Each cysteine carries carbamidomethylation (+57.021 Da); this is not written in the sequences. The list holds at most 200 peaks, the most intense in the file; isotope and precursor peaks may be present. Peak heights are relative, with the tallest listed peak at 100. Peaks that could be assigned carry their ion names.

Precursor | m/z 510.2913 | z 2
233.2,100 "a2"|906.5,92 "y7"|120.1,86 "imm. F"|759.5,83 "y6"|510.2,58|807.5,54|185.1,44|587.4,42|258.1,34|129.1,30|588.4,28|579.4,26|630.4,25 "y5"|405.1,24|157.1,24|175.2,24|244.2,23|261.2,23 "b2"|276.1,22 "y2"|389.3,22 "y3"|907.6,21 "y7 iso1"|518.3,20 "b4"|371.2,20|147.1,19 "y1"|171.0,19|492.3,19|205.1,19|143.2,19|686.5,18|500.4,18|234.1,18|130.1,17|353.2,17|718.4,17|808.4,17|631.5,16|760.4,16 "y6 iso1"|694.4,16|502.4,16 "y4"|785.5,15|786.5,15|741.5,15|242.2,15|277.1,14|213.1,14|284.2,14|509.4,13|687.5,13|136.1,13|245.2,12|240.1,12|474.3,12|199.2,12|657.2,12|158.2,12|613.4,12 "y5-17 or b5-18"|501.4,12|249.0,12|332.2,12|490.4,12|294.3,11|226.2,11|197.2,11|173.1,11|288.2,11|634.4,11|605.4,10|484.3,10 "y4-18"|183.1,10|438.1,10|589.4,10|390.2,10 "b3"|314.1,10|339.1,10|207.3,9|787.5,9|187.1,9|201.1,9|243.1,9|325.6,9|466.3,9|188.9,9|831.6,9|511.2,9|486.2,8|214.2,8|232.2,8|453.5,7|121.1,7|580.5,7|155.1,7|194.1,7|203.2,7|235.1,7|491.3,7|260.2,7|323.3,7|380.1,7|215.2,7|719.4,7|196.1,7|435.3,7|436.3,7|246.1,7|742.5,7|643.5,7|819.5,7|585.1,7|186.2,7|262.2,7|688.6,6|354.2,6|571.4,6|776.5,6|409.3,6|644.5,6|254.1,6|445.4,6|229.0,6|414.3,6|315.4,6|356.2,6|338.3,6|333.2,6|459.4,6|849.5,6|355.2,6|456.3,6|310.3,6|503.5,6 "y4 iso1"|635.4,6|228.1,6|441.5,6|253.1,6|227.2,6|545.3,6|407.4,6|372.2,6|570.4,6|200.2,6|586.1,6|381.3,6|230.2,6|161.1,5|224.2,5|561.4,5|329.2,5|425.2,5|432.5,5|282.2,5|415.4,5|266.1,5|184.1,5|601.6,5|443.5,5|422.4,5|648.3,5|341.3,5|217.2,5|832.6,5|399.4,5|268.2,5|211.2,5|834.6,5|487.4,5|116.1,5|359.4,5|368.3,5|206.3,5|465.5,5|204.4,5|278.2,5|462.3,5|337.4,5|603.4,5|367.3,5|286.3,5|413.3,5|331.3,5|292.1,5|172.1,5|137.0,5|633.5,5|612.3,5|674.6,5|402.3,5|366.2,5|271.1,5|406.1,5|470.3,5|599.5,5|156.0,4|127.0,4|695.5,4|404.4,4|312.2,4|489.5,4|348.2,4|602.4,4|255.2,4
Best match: IFEQLIEK
Est. probability: 0.99
Competing matches: nothing close
Mods: none | Theoretical neutral mass: 1018.5699 Da | Explained intensity: 25% | Bonds covered: 7 of 7 | Source protein: Ribonucleoside-diphosphate reductase subunit beta (nrdB, P57275) | Residues: 36-43 | Neutral mass: 1018.568 Da | Order not fixed by the main ion series: none

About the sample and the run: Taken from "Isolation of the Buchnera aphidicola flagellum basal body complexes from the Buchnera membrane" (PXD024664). Species sampled: Buchnera aphidicola str. APS (Acyrthosiphon pisum). Recorded for this sample: strain: APS (symbiont of Acyrthosiphon pisum); material: Buchnera cells isolated from pea aphids; host: Acyrthosiphon pisum line LSR1, 4th instar. The digest was prepared with trypsin. The mass spectrometer used for acquisition was Orbitrap Fusion. MS2 resolution: low (0.5 m/z tolerance).